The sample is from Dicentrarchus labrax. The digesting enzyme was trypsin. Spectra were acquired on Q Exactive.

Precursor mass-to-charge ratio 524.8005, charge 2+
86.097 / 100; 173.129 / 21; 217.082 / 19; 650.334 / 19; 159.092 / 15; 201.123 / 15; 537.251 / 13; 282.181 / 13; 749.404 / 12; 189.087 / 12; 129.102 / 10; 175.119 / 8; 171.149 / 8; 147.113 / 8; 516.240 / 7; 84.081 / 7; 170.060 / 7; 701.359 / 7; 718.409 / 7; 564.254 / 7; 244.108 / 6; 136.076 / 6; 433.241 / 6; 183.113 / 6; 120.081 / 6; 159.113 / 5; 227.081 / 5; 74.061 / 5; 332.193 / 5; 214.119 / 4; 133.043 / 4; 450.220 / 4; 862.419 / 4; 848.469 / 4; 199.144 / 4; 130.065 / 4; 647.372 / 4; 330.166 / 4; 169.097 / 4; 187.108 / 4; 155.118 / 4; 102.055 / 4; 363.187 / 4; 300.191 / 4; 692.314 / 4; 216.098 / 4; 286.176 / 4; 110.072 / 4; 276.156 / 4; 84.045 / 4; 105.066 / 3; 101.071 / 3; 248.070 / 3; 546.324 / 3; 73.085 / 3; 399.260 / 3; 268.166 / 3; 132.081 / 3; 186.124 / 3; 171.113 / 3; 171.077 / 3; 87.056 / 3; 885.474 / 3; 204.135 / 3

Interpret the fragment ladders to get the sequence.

Precursor neutral mass is 1047.586 Da (m/z 524.8005, charge state 2+).

y-ion ladder, read starting at the C-terminus, from H2O plus a proton (19.018):
y1 147.113: +128.095 = K
y2 276.156: +129.043 = E
y3 363.187: +87.031 = S
y4 450.220: +87.033 = S
y5 537.251: +87.031 = S
y6 650.334: +113.083 = L/I
y7 749.404: +99.070 = V
y8 848.469: +99.065 = V
Remainder from the last y ion to MH+: 200.12 = a gap consistent with L/I + S, or T + V

b ladder (N-terminus first), start = proton (1.007):
b2 201.123: +200.116 = a gap consistent with L/I + S, or T + V
b3 300.191: +99.068 = V
b4 399.260: +99.069 = V

So far the sequence reads [200.116]VVLSSSEK, with masses in place of the unread parts. I and L are not distinguished.

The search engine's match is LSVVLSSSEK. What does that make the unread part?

200.116 Da is LS, whose residues add up to 200.116.
The whole peptide comes to 1047.581 Da, against 1047.586 measured.

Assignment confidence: 0.99
Fragment annotation:
147.113 y1 +K
276.156 y2 +E
363.187 y3 +S
450.220 y4 +S
537.251 y5 +S
650.334 y6 +L
749.404 y7 +V
848.469 y8 +V
201.123 b2 +LS
300.191 b3 +V
399.260 b4 +V
129.102 y1-H2O
183.113 b2-H2O
282.181 b3-H2O
173.129 a2
159.113 SV-CO internal
169.097 SV-H2O internal
171.149 VV-CO internal
187.108 SV internal
199.144 VV internal
268.166 SVV-H2O internal
286.176 SVV internal
84.045 immonium E-H2O
84.081 immonium K-NH3
86.097 immonium L/I
102.055 immonium E
Further peaks fit a co-eluting peptide: SEIATLTGAGK, charge 2, m/z 524.29; its peaks: y2 204.135, b2 217.082, b3 330.166, y4 332.193, y5 433.241, y6 546.324, y7 647.372, y8 718.409